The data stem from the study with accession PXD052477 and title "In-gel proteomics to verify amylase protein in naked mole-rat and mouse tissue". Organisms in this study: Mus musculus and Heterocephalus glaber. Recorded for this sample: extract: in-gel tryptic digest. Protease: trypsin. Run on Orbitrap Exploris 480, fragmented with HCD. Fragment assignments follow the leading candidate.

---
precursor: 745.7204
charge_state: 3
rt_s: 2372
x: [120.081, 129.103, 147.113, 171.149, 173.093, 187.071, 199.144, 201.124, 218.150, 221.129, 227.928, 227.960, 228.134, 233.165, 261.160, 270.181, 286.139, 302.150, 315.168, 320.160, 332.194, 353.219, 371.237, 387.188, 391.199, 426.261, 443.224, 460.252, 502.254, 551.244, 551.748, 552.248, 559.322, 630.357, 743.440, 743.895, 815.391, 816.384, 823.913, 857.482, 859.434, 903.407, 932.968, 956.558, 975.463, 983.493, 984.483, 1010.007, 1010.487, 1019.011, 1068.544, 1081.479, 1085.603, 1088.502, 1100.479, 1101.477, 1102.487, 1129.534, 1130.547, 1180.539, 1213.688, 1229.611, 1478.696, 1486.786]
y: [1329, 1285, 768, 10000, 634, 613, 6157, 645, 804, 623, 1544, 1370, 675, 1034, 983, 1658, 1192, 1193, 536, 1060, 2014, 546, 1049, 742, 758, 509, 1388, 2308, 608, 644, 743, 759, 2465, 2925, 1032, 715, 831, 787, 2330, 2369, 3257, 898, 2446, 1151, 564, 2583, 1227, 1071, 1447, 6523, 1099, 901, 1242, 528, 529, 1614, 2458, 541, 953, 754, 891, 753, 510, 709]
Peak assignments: {"y1": 147.113, "y2": 218.150, "y3": 332.194, "y4": 460.252, "y5": 559.322, "y6": 630.357, "y7": 743.440, "y8": 857.482, "y9": 956.558, "y10": 1085.603, "y11": 1213.688, "y14": 1486.786, "y14^2": 743.895, "y15^2": 823.913, "y16^2": 859.434, "y17^2": 932.968, "y18^2": 983.493, "y19^2": 1019.011, "y20^2": 1068.544, "b2": 199.144, "b3": 270.181, "y1-H2O": 129.103, "y2-NH3": 201.124, "y3-NH3": 315.168, "y4-NH3": 443.224, "y15-NH3^2": 815.391, "y19-H2O^2": 1010.007, "y19-NH3^2": 1010.487, "b4-H2O": 353.219, "a2": 171.149, "internal AT": 173.093, "internal GE": 187.071, "internal NL": 228.134, "internal ATF-H2O": 302.150, "internal ATF": 320.160, "internal EKE": 387.188, "internal ATFA": 391.199, "imm(F)": 120.081}
Rank 1: VVATFAC(+57.02)SGEKEVNLAVQNAK
Assignment confidence: 99%
Other contenders: none in contention
Chemical formula: C96H159N27O32S
Mass error: +1.3 ppm
Backbone bonds with an ion: 18 of 20
From protein: 4-trimethylaminobutyraldehyde dehydrogenase (ALDH9A1, G5AQ32)